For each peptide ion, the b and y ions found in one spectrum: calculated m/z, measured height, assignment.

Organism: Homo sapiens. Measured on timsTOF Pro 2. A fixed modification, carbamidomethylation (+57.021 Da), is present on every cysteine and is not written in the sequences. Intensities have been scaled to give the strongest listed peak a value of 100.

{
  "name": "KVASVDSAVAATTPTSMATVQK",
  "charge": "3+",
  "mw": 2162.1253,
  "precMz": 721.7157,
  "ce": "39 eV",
  "masses": [379.706,429.240,464.759,481.752,500.277,532.276,546.325,600.335,601.325,677.365,758.404,764.397,809.411,857.473,865.445,889.454,928.510,962.498,999.547,1063.545,1100.595,1164.593,1201.642,1235.630,1306.667,1405.736],
  "heights": [55,58,46,100,72,69,44,36,37,40,68,84,10,47,30,5,43,45,6,27,39,21,12,20,36,36],
  "ion": ["b8²⁺","b9²⁺","b10²⁺","y9²⁺","b11²⁺","y10²⁺","y5","b6","b13²⁺","y6","b8","y7","b17²⁺","b9","y8","y18²⁺","b10","y9","b11","y10","b12","y11","b13","y12","y13","y14"]
}

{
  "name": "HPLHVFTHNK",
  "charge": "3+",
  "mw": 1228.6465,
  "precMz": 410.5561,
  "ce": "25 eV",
  "masses": [348.203,485.256,485.262,584.330,646.331,745.399],
  "heights": [53,67,100,84,88,69],
  "ion": ["b3","b8²⁺","b4","b5","y5","y6"]
}

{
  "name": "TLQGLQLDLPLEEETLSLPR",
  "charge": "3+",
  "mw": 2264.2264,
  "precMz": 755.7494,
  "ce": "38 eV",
  "masses": [215.139,272.172,343.198,472.288,585.372,641.362,642.346,686.420,754.446,815.462,869.473,944.505,982.557,1073.547,1186.631,1283.684,1450.779],
  "heights": [32,23,33,100,14,42,37,49,28,56,33,21,29,14,34,10,18],
  "ion": ["b2","y2","b3","y4","y5","b6","y11²⁺","y6","b7","y7","b8","y8","b9","y9","y10","y11","b13"]
}

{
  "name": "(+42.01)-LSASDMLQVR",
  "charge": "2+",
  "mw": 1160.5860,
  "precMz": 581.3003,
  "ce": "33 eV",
  "masses": [243.134,314.171,401.203,516.230,646.370,761.397,848.429,919.467],
  "heights": [33,49,44,27,48,25,86,100],
  "ion": ["b2","b3","b4","b5","y5","y6","y7","y8"]
}

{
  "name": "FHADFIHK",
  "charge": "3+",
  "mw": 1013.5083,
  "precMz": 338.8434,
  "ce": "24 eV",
  "masses": [284.172,285.135,356.172,366.179,397.256,471.199,544.324,731.351],
  "heights": [77,100,6,52,56,63,39,36],
  "ion": ["y2","b2","b3","b6²⁺","y3","b4","y4","b6"]
}

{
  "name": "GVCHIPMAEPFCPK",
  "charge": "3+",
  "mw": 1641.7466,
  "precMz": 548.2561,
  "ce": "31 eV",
  "masses": [244.166,317.128,324.662,389.184,404.196,433.704,454.187,538.749,551.265,567.271,648.317,664.324,743.836,777.360,795.364,848.397,866.401,979.438,995.444,1076.490,1189.574],
  "heights": [17,32,23,2,24,16,49,32,17,56,100,26,27,24,35,20,18,23,11,16,6],
  "ion": ["y2","b3","y5²⁺","y6²⁺","y3","b8²⁺","b4","y9²⁺","y4","b5","y5","b6","y12²⁺","y6","b7","y7","b8","y8","b9","y9","y10"]
}

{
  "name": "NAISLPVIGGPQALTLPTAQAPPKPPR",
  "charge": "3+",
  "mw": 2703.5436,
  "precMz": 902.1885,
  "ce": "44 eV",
  "masses": [299.171,369.224,386.203,691.425,865.514,890.521,920.526,922.536,949.036,1103.639,1159.658,1203.697],
  "heights": [71,52,44,58,39,38,90,47,86,100,21,63],
  "ion": ["b3","y3","b4","y6","b9","y8","y18²⁺","b10","y19²⁺","y22²⁺","y11","y24²⁺"]
}

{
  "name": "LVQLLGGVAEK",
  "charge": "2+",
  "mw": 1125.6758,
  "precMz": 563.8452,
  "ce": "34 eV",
  "masses": [213.160,341.218,446.261,503.282,560.304,673.388,786.472,914.531,1013.599],
  "heights": [75,71,39,46,66,44,100,29,18],
  "ion": ["b2","b3","y4","y5","y6","y7","y8","y9","y10"]
}